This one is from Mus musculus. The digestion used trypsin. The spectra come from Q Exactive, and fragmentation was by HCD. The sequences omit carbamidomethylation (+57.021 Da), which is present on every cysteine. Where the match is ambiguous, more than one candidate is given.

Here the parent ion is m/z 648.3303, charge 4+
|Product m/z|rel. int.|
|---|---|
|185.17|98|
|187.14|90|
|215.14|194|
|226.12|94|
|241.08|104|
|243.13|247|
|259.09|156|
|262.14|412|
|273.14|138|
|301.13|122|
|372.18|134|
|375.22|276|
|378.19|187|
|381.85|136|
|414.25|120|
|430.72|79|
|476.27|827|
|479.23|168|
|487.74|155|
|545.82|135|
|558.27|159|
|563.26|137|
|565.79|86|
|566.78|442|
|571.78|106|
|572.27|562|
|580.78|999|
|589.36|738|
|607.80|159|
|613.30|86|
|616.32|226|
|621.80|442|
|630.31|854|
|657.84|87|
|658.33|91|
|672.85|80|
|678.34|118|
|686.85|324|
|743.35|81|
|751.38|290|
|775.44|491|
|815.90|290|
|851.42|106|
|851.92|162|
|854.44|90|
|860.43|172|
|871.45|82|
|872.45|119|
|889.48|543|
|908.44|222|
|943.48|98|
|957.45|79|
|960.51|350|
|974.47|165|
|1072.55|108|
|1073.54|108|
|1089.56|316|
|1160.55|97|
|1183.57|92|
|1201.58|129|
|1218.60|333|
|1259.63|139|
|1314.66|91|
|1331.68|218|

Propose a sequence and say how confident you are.
RKEPSFDNWVIEEANWLTLDK (prob. 0.99)

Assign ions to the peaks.
580.78 [b9²⁺], 630.31 [b10²⁺], 476.27 [y4], 589.36 [y5], 572.27 [b9-NH3²⁺], 889.48 [y7], 775.44 [y6], 621.80 [b10-NH3²⁺], 262.14 [y2], 960.51 [y8], 1218.60 [y10], 686.85 [b11²⁺], 1089.56 [y9], 751.38 [b12²⁺], 815.90 [b13²⁺], 375.22 [y3], 243.13 [IE internal], 908.44 [b15²⁺], 1331.68 [y11], 215.14 [LT internal], 860.43 [b7], 479.23 [b8-NH3²⁺], 974.47 [b8], 851.92 [b14²⁺+i], 259.09 [EE internal], 487.74 [b8²⁺], 1259.63 [b10], 273.14 [NW-CO internal], 372.18 [IEE internal], 1201.58 [y10-NH3], 301.13 [NW internal], 414.25 [b3], 872.45 [y7-NH3], 678.34 [b11-NH3²⁺], 571.78 [b9-H2O²⁺], 851.42 [b14²⁺], 241.08 [EE-H2O internal], 943.48 [y8-NH3], 1160.55 [b9], 1314.66 [y11-NH3], 658.33 [y11-NH3²⁺+i], 187.14 [LT-CO internal], 657.84 [y11-NH3²⁺], 957.45 [b8-NH3], 430.72 [b7²⁺]

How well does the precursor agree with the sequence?
The error is +2.2 ppm, given a calculated m/z of 648.3289.

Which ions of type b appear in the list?
b3, b7, b8, b9, b10, b11, b12, b13, b14 and b15.